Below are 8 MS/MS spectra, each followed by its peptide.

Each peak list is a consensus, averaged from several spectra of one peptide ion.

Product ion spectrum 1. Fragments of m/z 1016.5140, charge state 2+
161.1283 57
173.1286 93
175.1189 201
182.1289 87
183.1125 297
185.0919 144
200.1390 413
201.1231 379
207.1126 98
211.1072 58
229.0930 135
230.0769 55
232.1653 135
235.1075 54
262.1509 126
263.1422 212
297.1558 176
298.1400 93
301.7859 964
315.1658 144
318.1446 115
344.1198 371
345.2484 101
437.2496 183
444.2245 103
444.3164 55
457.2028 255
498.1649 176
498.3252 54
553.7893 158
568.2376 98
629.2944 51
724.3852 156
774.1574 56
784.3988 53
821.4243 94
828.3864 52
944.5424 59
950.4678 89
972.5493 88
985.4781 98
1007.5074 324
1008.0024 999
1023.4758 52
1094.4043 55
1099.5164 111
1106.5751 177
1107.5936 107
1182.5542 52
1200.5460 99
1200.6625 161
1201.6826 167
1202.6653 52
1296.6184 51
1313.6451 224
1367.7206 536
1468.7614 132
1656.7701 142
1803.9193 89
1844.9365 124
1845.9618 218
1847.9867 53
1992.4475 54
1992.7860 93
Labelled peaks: 175.1189 (y(1)+) | 821.4243 (y(7)+) | 950.4678 (y(8)+) | 1106.5751 (y(9)+) | 553.7893 (y(9)++) | 724.3852 (y(12)++) | 568.2376 (b(5)-NH3+) | 1007.5074 (parent-H2O++) | 1008.0024 (parent-NH3++) | 457.2028 (int. NLND) | 1107.5936 (y(9)+ isotope)
Best candidate: QNLNDLIDREFNGVQTR
P(correct): 90%
Close rivals: -
PTMs: none | Formula: C85H138N28O30 | Cleavages seen: 5 of 16 | Order not shown by the fragments: Q1-D5, L6-D8, F11-T16

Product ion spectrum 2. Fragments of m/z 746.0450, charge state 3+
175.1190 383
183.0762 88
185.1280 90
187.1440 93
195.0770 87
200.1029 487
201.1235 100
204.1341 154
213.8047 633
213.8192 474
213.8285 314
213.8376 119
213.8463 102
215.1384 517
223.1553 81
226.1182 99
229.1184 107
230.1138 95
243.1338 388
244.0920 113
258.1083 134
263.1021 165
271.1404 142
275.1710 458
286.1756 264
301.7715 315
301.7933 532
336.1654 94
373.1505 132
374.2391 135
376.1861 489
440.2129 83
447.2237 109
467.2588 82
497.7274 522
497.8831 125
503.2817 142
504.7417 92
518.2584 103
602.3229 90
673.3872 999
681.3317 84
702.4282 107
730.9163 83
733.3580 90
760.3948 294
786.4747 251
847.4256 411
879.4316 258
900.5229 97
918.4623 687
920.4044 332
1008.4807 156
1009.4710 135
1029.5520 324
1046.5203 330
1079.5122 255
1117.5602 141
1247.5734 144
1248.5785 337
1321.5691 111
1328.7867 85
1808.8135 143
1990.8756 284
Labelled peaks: 204.1341 (y(2)+) | 275.1710 (y(3)+) | 374.2391 (y(4)+) | 503.2817 (y(5)+) | 673.3872 (y(7)+) | 786.4747 (y(8)+) | 900.5229 (y(9)+) | 1029.5520 (y(10)+) | 336.1654 (b(3)+) | 376.1861 (b(8)++) | 879.4316 (b(9)+) | 440.2129 (b(9)++) | 1008.4807 (b(10)+) | 504.7417 (b(10)++) | 1079.5122 (b(11)+) | 733.3580 (b(8)-H2O+) | 1009.4710 (b(10)+ isotope)
Best candidate: TPHIGGSTQEAQENIGLEVAGK
P(correct): 99%
Close rivals: -
PTMs: none | Formula: C94H154N28O35 | Cleavages seen: 13 of 21 | Order not shown by the fragments: T1-H3, I4-T8, G16-L17, G21-K22

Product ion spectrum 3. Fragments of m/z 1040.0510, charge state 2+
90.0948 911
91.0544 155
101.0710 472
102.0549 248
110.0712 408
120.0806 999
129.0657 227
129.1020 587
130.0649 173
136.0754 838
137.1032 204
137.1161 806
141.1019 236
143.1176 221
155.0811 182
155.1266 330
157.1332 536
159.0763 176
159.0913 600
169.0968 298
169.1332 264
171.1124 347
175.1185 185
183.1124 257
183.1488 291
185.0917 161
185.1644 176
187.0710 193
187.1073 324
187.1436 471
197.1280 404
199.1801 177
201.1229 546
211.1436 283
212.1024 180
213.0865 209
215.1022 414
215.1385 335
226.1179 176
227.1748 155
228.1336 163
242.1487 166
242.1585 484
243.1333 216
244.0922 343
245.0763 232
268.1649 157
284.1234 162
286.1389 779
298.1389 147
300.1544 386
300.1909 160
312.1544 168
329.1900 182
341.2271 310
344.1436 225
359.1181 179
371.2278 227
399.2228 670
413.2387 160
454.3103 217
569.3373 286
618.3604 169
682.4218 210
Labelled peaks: 155.1266 (y(1)+) | 242.1585 (y(2)+) | 341.2271 (y(3)+) | 454.3103 (y(4)+) | 569.3373 (y(5)+) | 682.4218 (y(6)+) | 399.2228 (b(4)+) | 137.1161 (y(1)-H2O+) | 201.1229 (a(2)+) | 300.1909 (a(3)+) | 371.2278 (a(4)+) | 101.0710 (immonium Q) | 102.0549 (immonium E)
Best candidate: IDVAIADDQLDEVIDIVSK(+8.01)
P(correct): 90%
Close rivals: -
PTMs: a heavy SILAC label on K19 | Formula: C84[13C]6H151N19[15N]2O34 | Cleavages seen: 7 of 18 | Order not shown by the fragments: I1-A4, I5-V13

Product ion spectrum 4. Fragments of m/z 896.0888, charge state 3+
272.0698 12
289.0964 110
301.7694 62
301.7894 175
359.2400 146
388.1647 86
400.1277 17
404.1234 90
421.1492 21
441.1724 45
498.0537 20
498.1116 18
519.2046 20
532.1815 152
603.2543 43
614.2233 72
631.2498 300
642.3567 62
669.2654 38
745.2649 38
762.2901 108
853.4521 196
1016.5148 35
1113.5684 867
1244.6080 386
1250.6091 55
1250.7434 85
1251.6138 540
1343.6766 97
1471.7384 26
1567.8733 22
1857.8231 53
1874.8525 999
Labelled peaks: 359.2400 (y(3)+) | 642.3567 (y(6)+) | 853.4521 (y(8)+) | 1016.5148 (y(9)+) | 1113.5684 (y(10)+) | 1244.6080 (y(11)+) | 1343.6766 (y(12)+) | 1471.7384 (y(13)+) | 1874.8525 (y(16)+) | 1857.8231 (y(16)-NH3+) | 289.0964 (int. C(+57.02)Q) | 388.1647 (int. C(+57.02)QV) | 404.1234 (int. NEC(+57.02)) | 519.2046 (int. C(+57.02)QVM) | 532.1815 (int. NEC(+57.02)Q)
Best candidate: Y(+79.97)AKLQKNEC(+57.02)QVMPYPNPADIAR
P(correct): 90%
Close rivals: -
PTMs: phosphorylation on Y1 and carbamidomethylation on C9 | Formula: C114H181N32O37PS2 | Cleavages seen: 9 of 21 | Order not shown by the fragments: Y1-K6, N7-C9, P15-N16, P17-D19, I20-R22

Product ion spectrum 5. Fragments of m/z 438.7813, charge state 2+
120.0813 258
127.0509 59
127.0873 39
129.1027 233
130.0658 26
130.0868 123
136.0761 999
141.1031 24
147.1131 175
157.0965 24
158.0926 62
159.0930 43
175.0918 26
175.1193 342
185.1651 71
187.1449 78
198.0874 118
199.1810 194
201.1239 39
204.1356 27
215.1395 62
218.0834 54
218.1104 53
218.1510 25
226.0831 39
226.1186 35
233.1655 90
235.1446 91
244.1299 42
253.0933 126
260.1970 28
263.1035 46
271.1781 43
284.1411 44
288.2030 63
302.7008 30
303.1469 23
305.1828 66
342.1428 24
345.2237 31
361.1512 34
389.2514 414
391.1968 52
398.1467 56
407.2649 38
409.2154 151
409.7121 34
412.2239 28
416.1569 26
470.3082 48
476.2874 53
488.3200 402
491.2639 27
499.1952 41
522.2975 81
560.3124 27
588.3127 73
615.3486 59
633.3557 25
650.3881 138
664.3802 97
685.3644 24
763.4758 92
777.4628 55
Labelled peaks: 147.1131 (y(1)+) | 260.1970 (y(2)+) | 407.2649 (y(3)+) | 522.2975 (y(4)+) | 650.3881 (y(5)+) | 763.4758 (y(6)+) | 129.1027 (y(1)-H2O+) | 130.0868 (y(1)-NH3+) | 389.2514 (y(3)-H2O+) | 633.3557 (y(5)-NH3+) | 199.1810 (a(2)+) | 120.0813 (immonium F)
Best candidate: IIKDFIK
P(correct): 99%
Close rivals: -
PTMs: none | Formula: C43H73N9O10 | Cleavages seen: 6 of 6 | Order not shown by the fragments: none

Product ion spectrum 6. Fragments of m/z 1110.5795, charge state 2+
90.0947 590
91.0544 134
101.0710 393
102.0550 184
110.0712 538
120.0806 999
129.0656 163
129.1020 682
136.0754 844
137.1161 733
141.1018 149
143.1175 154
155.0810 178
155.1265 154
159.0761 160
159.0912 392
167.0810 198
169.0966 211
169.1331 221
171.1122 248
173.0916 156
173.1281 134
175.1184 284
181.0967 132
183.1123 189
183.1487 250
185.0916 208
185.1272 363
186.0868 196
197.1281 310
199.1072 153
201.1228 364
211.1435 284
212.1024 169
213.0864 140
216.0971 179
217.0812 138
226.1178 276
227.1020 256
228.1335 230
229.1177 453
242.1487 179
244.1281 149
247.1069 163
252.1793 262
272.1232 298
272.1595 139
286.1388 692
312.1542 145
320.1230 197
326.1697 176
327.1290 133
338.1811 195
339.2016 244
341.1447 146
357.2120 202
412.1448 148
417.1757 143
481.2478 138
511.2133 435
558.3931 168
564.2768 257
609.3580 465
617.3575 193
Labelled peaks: 155.1265 (y(1)+) | 252.1793 (y(2)+) | 481.2478 (y(4)+) | 617.3575 (y(5)+) | 229.1177 (b(2)+) | 286.1388 (b(3)+) | 137.1161 (y(1)-H2O+) | 201.1228 (a(2)+) | 272.1232 (int. DGV) | 272.1595 (int. TAV) | 320.1230 (int. FGD) | 327.1290 (int. DNP) | 417.1757 (int. TEW) | 102.0550 (immonium E) | 120.0806 (immonium F) | 159.0912 (immonium W)
Best candidate: IDGVFGDTAVVTEWLK(+8.01)DNPK(+8.01)
P(correct): 90%
Close rivals: -
PTMs: a heavy SILAC label on K16 and a heavy SILAC label on K20 | Formula: C88[13C]12H154N20[15N]4O32 | Cleavages seen: 6 of 19 | Order not shown by the fragments: I1-D2, V4-L15, D17-N18

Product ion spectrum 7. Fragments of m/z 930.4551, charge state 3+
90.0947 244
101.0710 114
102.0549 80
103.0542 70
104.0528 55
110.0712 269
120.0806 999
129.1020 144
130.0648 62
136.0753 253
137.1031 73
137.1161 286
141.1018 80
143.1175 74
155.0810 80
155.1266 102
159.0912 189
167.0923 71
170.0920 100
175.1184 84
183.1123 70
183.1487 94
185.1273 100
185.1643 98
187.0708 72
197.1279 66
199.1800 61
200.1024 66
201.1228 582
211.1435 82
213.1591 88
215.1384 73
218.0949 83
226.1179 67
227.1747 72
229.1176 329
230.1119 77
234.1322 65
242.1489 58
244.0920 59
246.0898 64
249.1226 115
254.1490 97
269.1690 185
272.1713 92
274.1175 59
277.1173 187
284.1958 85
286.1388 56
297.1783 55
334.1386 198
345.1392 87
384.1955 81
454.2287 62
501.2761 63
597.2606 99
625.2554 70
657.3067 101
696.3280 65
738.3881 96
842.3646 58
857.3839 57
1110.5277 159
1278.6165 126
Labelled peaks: 155.1266 (y(1)+) | 269.1690 (y(2)+) | 384.1955 (y(3)+) | 657.3067 (y(5)+) | 857.3839 (y(7)+) | 1110.5277 (y(10)+) | 1278.6165 (y(12)+) | 229.1176 (b(2)+) | 137.1161 (y(1)-H2O+) | 201.1228 (a(2)+) | 155.0810 (int. PG) | 185.1643 (int. LV-CO) | 187.0708 (int. EG) | 199.1800 (int. LL-CO) | 213.1591 (int. LV) | 226.1179 (int. APG) | 227.1747 (int. LL) | 249.1226 (int. FE-CO) | 254.1490 (int. PGV) | 274.1175 (int. SW) | 277.1173 (int. FE) | 284.1958 (int. GLL) | 286.1388 (int. LDG) | 334.1386 (int. FEG) | 454.2287 (int. PGVAE) | 102.0549 (immonium E) | 110.0712 (immonium H) | 120.0806 (immonium F) | 159.0912 (immonium W)
Best candidate: DLFEGLLVSDLDGHPAPGVAESWDNK(+8.01)
P(correct): 90%
Close rivals: -
PTMs: a heavy SILAC label on K26 | Formula: C118[13C]6H185N29[15N]2O42 | Cleavages seen: 8 of 25 | Order not shown by the fragments: D1-L2, F3-H14, P15-A16, P17-V19, A20-E21, S22-W23

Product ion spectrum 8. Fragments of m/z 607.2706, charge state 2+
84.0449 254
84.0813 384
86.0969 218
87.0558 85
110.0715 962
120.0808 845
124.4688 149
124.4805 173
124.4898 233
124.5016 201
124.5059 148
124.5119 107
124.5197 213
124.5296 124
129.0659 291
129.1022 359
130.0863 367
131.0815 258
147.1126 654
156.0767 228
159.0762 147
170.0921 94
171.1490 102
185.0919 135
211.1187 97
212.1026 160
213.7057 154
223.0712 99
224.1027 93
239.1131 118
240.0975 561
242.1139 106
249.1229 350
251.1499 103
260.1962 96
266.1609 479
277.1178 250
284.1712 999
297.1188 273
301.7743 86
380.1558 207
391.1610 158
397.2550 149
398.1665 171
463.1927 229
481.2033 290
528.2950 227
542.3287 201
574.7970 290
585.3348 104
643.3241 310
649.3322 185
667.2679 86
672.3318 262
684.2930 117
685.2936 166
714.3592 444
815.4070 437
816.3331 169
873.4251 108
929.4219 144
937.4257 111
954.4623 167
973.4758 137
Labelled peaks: 147.1126 (y(1)+) | 649.3322 (y(6)+) | 937.4257 (y(8)+) | 277.1178 (b(2)+) | 391.1610 (b(3)+) | 129.1022 (y(1)-H2O+) | 130.0863 (y(1)-NH3+) | 585.3348 (y(6)-CH4SO+) | 873.4251 (y(8)-CH4SO+) | 249.1229 (a(2)+) | 84.0449 (immonium E-H2O) | 84.0813 (immonium K-NH3) | 87.0558 (immonium N) | 120.0808 (immonium F)
Best candidate: FENM(+43.01)GAQM(+15.99)VK
P(correct): 90%
Close rivals: -
PTMs: carbamylation on M4 and oxidation on M8 | Formula: C50H80N14O17S2 | Cleavages seen: 4 of 9 | Order not shown by the fragments: F1-E2, G5-V9

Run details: The analysed material came from Escherichia coli. Fragment ions were generated by HCD.